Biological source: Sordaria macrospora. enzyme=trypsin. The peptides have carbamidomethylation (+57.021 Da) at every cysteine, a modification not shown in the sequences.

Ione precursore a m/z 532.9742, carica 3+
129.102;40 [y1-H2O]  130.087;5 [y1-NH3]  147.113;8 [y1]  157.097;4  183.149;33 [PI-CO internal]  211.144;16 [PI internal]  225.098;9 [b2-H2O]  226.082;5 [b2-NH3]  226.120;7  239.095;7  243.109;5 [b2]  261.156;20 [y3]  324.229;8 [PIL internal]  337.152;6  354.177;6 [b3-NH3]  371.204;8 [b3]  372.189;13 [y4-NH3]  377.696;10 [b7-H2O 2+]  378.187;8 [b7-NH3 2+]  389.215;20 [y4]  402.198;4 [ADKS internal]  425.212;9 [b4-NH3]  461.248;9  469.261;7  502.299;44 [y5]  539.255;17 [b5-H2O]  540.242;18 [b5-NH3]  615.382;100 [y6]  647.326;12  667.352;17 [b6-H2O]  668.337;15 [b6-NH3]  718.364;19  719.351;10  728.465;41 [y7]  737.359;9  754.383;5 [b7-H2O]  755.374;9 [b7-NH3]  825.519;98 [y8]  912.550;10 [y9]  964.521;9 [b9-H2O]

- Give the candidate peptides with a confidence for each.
  QNKADKSPILLQGGK
How sure: secure, 99%